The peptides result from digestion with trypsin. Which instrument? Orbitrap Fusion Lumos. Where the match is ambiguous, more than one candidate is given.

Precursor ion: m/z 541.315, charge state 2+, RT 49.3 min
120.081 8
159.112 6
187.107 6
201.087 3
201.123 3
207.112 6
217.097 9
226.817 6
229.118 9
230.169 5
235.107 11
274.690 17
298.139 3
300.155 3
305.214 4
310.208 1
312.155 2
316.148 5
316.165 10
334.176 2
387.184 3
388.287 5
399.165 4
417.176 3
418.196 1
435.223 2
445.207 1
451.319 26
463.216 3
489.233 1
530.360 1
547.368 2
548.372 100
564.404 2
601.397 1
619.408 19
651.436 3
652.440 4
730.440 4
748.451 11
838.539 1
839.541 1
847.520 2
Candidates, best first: {"FSVEAPK[+304.2071]": 0.99}
Molecular formula: C44[13C]7H81N9[15N]2O14; Intensity explained: 82%; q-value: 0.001; Stretches of unproven order: F1-S2
Explained peaks:
F immonium 120.08
SV-CO internal 159.11
SV internal 187.11
EA internal 201.09
VE-CO internal 201.12
a2 207.11
b2-H2O 217.10
VE internal 229.12
b2 235.11
EAP internal 298.14
VEA internal 300.16
cleaved tag 305.21
SVE internal 316.15
b3-H2O 316.17
b3 334.18
SVEA internal 387.18
a4 435.22
b4-H2O 445.21
y1 451.32
b4 463.22
y2-H2O 530.36
y2 548.37
y3-H2O 601.40
y3 619.41
y4-H2O 730.44
y4 748.45
y5 847.52